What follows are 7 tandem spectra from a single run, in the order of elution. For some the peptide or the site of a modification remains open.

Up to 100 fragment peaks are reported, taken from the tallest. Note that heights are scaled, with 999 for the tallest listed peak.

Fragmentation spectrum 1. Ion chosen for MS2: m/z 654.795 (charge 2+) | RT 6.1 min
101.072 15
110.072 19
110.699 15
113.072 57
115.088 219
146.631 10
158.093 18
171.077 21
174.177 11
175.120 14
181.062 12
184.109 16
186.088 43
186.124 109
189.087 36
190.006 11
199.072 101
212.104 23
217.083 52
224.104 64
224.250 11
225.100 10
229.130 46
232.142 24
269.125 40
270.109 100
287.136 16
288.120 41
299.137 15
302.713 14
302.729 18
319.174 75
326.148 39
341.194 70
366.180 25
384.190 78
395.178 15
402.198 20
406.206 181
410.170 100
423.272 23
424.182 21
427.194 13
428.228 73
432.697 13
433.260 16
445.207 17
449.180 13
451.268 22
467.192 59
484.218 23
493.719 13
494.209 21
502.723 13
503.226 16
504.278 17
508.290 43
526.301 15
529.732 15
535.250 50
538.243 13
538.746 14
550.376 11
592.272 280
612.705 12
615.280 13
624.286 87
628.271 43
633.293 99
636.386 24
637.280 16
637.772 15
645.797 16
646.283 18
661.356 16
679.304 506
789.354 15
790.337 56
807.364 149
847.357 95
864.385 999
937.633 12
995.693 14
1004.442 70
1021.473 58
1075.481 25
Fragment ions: 101.07 is Imm-Q; 158.09 is y1-NH3+; 175.12 is y1+; 186.09 is int. GQ; 189.09 is a2+; 199.07 is b2-H2O+; 217.08 is b2+; 229.13 is int. AR[Deamidated]; 232.14 is y2+; 270.11 is b3-H2O+; 288.12 is b3+; 319.17 is y3+; 395.18 is y8-H2O++; 406.21 is y4+; 424.18 is y9-NH3++; 427.19 is b4-H2O+; 432.70 is y9++; 445.21 is b4+; 484.22 is b5-H2O+; 502.72 is y10-NH3++; 503.23 is y10-NH3++ 13C; 535.25 is y5+; 538.24 is y11-NH3++; 538.75 is y11-NH3++ 13C; 592.27 is y6+; 645.80 is precursor-H2O++; 646.28 is precursor-NH3++; 679.30 is y7+; 789.35 is y8-H2O+; 790.34 is y8-NH3+; 807.36 is y8+; 847.36 is y9-NH3+; 864.39 is y9+; 1004.44 is y10-NH3+; 1021.47 is y10+; 1075.48 is y11-NH3+
Peptide call: ESAR[Deamidated]GQSGESSGR
Confidence in the match: near certain, 99%

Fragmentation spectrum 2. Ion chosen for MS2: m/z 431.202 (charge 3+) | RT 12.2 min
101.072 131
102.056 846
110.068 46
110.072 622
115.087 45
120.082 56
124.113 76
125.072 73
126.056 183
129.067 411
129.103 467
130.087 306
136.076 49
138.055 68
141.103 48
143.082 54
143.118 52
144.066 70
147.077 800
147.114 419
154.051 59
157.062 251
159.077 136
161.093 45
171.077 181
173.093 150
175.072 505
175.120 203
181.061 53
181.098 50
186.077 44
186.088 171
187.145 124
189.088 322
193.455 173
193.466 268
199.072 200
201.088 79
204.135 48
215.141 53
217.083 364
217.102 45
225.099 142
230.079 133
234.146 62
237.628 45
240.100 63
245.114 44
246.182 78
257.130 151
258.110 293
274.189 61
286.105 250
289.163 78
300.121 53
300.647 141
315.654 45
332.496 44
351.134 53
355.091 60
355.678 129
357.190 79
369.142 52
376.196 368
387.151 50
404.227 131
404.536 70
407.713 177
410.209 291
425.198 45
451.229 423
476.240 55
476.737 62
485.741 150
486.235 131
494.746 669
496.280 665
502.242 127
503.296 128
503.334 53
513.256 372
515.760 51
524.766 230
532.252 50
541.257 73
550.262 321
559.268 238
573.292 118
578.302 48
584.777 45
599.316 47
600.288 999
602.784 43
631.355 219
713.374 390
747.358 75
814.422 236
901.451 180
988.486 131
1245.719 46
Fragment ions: 110.07 is Imm-H; 147.08 is a2+; 157.06 is b2-H2O+; 161.09 is int. ST-CO; 171.08 is int. ST-H2O; 175.07 is b2+; 175.12 is y1+; 187.15 is int. TL-CO; 189.09 is int. ST; 199.07 is int. SQ[Deamidated]-H2O; 215.14 is int. TL; 217.08 is int. SQ[Deamidated]; 225.10 is int. SH; 257.13 is y4++; 286.11 is b3-H2O+; 289.16 is y2+; 300.65 is y5++; 357.19 is y6++; 376.20 is y3+; 407.71 is y7++; 425.20 is precursor-H2O+++; 451.23 is y8++; 485.74 is y9-H2O++; 486.24 is y9-NH3++; 494.75 is y9++; 513.26 is y4+; 550.26 is y10-H2O++; 559.27 is y10++; 600.29 is y5+; 602.78 is y11++; 713.37 is y6+; 814.42 is y7+; 901.45 is y8+; 988.49 is y9+
Peptide call: SSQ[Deamidated]SSTLSHSNR
Confidence in the match: near certain, 99%

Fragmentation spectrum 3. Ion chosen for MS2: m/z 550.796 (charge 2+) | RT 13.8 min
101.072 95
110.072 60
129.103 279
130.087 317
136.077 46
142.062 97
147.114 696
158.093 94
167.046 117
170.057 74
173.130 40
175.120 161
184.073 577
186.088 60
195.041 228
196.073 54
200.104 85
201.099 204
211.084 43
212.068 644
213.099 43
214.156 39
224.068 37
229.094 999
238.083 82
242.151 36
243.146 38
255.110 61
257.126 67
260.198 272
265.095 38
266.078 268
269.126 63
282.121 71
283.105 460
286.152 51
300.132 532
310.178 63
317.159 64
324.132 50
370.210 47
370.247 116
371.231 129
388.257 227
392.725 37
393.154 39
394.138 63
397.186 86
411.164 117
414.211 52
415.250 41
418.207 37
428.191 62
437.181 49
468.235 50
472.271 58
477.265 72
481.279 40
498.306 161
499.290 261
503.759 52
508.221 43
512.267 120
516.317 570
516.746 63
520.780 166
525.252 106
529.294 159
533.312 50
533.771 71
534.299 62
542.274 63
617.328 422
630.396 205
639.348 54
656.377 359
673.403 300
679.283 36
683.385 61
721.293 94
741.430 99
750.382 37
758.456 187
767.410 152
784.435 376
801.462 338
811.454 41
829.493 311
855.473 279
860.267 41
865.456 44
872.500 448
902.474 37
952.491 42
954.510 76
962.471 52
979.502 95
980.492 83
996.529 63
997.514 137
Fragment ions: 101.07 is Imm-Q; 129.10 is y1-H2O+; 130.09 is y1-NH3+; 147.11 is y1+; 158.09 is int. NA-CO; 186.09 is int. NA; 200.10 is int. AQ; 201.10 is a2+; 211.08 is b2-H2O+; 212.07 is b2-NH3+; 214.16 is int. QI-CO; 229.09 is b2+; 242.15 is int. QI; 257.13 is int. QQ; 260.20 is y2+; 282.12 is b3-H2O+; 283.11 is b3-NH3+; 286.15 is int. QR[Deamidated]; 300.13 is b3+; 370.21 is int. QQI; 370.25 is y3-H2O+; 371.23 is y3-NH3+; 388.26 is y3+; 392.73 is y6-NH3++; 411.16 is b4-NH3+; 414.21 is int. QR[Deamidated]Q; 428.19 is b4+; 498.31 is y4-H2O+; 499.29 is y4-NH3+; 516.32 is y4+; 542.27 is int. QR[Deamidated]QQ; 656.38 is y5-NH3+; 673.40 is y5+; 784.44 is y6-NH3+; 801.46 is y6+; 855.47 is y7-NH3+; 872.50 is y7+
Peptide call: NNAQR[Deamidated]QQIK
Confidence in the match: near certain, 99%

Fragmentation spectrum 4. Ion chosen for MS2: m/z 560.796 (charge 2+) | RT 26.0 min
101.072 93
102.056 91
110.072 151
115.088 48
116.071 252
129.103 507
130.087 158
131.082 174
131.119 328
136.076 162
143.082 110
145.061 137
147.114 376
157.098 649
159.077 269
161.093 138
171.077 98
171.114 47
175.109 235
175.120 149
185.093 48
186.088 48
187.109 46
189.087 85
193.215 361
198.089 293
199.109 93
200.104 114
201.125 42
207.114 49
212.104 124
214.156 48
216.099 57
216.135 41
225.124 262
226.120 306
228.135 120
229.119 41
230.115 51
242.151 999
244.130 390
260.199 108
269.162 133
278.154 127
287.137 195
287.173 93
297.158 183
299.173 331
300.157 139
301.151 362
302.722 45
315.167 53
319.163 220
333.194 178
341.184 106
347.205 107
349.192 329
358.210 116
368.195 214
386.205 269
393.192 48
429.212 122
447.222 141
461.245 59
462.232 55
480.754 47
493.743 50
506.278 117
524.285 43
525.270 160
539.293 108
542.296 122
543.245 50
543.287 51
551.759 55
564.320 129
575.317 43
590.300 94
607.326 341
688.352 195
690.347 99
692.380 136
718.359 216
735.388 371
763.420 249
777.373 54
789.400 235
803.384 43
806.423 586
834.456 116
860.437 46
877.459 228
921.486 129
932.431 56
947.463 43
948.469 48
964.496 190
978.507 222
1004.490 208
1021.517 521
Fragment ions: 101.07 is Imm-Q; 115.09 is int. AA-CO; 129.10 is a2+; 130.09 is y1-NH3+; 131.08 is int. SA-CO; 143.08 is int. AA; 145.06 is int. GS; 147.11 is y1+; 157.10 is b2+; 159.08 is int. SA; 198.09 is int. GSA-H2O; 200.10 is int. AQ; 212.10 is int. QT-H2O; 216.10 is int. GSA; 216.14 is a3+; 226.12 is b3-H2O+; 230.12 is int. QT; 244.13 is b3+; 278.15 is y2+; 287.14 is int. GSAA; 287.17 is a4+; 297.16 is b4-H2O+; 301.15 is int. AQT; 315.17 is b4+; 349.19 is y3+; 358.21 is a5+; 368.20 is y6++; 386.21 is b5+; 506.28 is y4+; 590.30 is y5-NH3+; 607.33 is y5+; 718.36 is y6-NH3+; 735.39 is y6+; 789.40 is y7-NH3+; 806.42 is y7+; 860.44 is y8-NH3+; 877.46 is y8+; 947.46 is y9-NH3+; 948.47 is y9-NH3+ 13C; 964.50 is y9+; 1004.49 is y10-NH3+; 1021.52 is y10+
Peptide call: VGSAAQTR[Deamidated]AMK
Confidence in the match: very likely, 90%
Runners-up: VGSAAQ[Deamidated]TRAMK [long shot, 10%]
The peaks do not settle the modification site.

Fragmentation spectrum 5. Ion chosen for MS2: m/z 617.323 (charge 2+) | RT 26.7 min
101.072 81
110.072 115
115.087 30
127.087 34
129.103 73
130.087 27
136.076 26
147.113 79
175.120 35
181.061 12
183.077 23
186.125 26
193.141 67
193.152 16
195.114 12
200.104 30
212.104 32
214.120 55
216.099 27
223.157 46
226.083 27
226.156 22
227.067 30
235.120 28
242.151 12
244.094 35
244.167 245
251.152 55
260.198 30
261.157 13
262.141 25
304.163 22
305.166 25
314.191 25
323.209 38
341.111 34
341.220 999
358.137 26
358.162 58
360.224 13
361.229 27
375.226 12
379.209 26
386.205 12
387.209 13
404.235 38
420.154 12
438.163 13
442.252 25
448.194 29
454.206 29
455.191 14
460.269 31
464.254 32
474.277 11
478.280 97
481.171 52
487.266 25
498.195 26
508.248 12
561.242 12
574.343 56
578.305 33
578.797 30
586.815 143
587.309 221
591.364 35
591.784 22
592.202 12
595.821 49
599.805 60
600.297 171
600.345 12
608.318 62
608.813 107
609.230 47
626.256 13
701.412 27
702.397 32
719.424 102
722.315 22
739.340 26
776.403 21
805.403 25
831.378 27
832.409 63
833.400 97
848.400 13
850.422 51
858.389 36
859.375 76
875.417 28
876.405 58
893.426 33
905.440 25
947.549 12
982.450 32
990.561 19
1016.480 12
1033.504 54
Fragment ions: 101.07 is a1+; 110.07 is Imm-H; 129.10 is y1-H2O+; 130.09 is y1-NH3+; 147.11 is y1+; 195.11 is int. PP; 216.10 is a2+; 223.16 is int. IH-CO; 226.08 is b2-H2O+; 226.16 is y2-H2O+; 227.07 is b2-NH3+; 235.12 is int. HP; 242.15 is int. QI; 244.09 is b2+; 244.17 is y2+; 251.15 is int. IH; 323.21 is y3-H2O+; 341.11 is b3-NH3+; 341.22 is y3+; 358.14 is b3+; 379.21 is int. QIH; 460.27 is y4-H2O+; 478.28 is y4+; 487.27 is y8-NH3++; 498.20 is b4-NH3+; 574.34 is y5-NH3+; 591.36 is y5+; 608.32 is precursor-H2O++; 608.81 is precursor-NH3++; 626.26 is b5-NH3+; 702.40 is y6-NH3+; 719.42 is y6+; 739.34 is b6-NH3+; 875.42 is b7-H2O+; 876.41 is b7-NH3+; 893.43 is b7+; 990.56 is y8+
Peptide call: QDNR[Deamidated]QIHPPK
Confidence in the match: toss-up, 50%
Runners-up: QDN[Deamidated]RQIHPPK [toss-up, 45%]
The peaks do not settle the modification site.

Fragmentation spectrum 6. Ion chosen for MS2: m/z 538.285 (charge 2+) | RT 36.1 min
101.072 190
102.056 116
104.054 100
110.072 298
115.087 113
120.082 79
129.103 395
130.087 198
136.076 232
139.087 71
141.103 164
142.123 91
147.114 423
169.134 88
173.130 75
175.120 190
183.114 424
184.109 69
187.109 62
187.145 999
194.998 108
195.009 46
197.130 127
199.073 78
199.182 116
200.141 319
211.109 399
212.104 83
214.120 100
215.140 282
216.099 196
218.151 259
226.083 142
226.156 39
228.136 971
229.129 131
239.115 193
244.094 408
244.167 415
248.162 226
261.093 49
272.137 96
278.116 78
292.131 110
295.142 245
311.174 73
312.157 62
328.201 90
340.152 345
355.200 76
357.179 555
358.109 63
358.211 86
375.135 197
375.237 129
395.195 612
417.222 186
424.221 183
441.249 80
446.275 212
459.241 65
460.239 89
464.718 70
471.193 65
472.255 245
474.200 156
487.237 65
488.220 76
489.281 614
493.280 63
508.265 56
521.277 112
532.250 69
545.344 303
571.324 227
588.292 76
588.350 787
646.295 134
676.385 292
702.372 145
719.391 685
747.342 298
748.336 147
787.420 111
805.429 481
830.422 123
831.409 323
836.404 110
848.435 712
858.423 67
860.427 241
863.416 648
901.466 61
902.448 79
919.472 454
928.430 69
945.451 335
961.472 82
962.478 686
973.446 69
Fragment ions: 102.06 is Imm-E; 104.05 is Imm-M; 129.10 is y1-H2O+; 130.09 is y1-NH3+; 147.11 is y1+; 200.14 is a2+; 211.11 is b2-NH3+; 218.15 is y2+; 228.14 is b2+; 340.15 is b3-NH3+; 357.18 is b3+; 375.14 is int. NEM; 471.19 is b4-NH3+; 472.26 is y4-NH3+; 488.22 is b4+; 489.28 is y4+; 571.32 is y5-NH3+; 588.35 is y5+; 702.37 is y6-NH3+; 719.39 is y6+; 830.42 is y7-H2O+; 831.41 is y7-NH3+; 848.44 is y7+; 858.42 is b7+; 945.45 is y8-NH3+; 962.48 is y8+
Peptide call: INEMVN[Deamidated]RAK
Confidence in the match: toss-up, 55%
Runners-up: INEMVNR[Deamidated]AK [toss-up, 45%]
The peaks do not settle the modification site.

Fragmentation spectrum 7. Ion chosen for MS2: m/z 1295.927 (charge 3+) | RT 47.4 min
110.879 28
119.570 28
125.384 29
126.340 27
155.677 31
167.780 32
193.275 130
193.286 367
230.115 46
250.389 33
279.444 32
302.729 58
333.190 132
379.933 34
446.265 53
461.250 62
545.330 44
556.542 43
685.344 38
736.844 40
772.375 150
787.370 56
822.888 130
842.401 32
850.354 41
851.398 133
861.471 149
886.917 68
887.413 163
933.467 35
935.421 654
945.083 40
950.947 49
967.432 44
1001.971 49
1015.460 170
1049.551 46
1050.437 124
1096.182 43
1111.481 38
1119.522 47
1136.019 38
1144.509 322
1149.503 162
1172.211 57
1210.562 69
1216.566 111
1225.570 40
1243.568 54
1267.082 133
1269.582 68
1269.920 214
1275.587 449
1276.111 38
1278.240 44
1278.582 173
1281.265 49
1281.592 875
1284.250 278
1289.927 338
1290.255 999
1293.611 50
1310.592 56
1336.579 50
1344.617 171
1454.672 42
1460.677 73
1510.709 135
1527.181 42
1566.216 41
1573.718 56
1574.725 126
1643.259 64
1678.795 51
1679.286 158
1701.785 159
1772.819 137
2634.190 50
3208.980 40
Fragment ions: 230.12 is int. QT; 333.19 is y3+; 461.25 is y4+; 685.34 is y6+; 736.84 is y13++; 772.38 is y7+; 787.37 is y14++; 822.89 is y15++; 842.40 is y16-H2O++; 851.40 is y16++; 886.92 is y17++; 887.41 is y8+; 950.95 is y18++; 967.43 is b8+; 1015.46 is y9+; 1136.02 is y22-NH3++; 1144.51 is y10+; 1216.57 is y24++; 1225.57 is y11-H2O+; 1243.57 is y11+; 1267.08 is y25++; 1289.93 is precursor-H2O+++; 1290.26 is precursor-NH3+++; 1336.58 is b12-NH3+; 1344.62 is y12+; 1454.67 is b13+; 1510.71 is y30++; 1566.22 is y31-NH3++; 1573.72 is y14+; 1574.73 is y31++; 1643.26 is y32++; 1678.80 is y33++; 1679.29 is y33++ 13C; 1701.79 is y16+; 1772.82 is y17+
Peptide call: EQ[Deamidated]DRAHQTGETVTGSGTQTQAGATQTVEQDSSHQTGR
Confidence in the match: very likely, 85%
Runners-up: EQDR[Deamidated]AHQTGETVTGSGTQTQAGATQTVEQDSSHQTGR [long shot, 5%]
The peaks do not settle the modification site.

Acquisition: The sample under study is from Homo sapiens. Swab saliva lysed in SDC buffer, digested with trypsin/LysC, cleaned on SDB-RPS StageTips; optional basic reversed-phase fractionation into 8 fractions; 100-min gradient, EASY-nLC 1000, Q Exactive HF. Experimental condition: material: saliva; clinical group: healthy. Peptides were produced with trypsin as the protease. The spectra were recorded with HCD fragmentation.